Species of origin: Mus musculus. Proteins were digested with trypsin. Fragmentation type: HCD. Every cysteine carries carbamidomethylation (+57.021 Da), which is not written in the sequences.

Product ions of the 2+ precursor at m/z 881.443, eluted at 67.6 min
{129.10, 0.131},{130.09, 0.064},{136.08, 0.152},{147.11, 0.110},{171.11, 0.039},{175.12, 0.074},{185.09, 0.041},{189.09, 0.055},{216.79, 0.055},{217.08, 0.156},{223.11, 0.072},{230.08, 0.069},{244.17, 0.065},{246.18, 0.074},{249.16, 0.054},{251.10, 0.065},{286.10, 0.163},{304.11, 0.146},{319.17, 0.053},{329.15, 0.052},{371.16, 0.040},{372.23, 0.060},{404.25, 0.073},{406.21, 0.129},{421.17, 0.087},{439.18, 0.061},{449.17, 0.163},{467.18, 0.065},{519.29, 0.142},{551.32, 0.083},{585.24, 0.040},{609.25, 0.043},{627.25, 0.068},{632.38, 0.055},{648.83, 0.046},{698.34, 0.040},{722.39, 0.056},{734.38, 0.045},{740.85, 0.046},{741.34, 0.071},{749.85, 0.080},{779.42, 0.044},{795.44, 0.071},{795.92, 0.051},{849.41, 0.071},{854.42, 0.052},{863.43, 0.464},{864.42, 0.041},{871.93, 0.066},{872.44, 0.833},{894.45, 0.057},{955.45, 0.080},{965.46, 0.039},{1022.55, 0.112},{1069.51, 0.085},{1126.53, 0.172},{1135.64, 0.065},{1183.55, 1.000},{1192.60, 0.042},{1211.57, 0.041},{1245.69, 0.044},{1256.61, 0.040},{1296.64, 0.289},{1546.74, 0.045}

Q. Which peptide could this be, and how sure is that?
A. (+42.01)-EFGGGHIKDEVFGTVK - fairly confident, 90%

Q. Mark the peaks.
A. 129.10 -> y1-H2O; 130.09 -> y1-NH3; 147.11 -> y1; 246.18 -> y2; 404.25 -> y4; 551.32 -> y5; 609.25 -> b6-H2O; 627.25 -> b6; 632.38 -> y6-H2O; 722.39 -> y14++; 749.85 -> b14-H2O++; 779.42 -> y7; 795.92 -> y15++; 872.44 -> precursor-H2O++; 894.45 -> y8; 965.46 -> b9-H2O; 1022.55 -> y9; 1135.64 -> y10; 1211.57 -> b11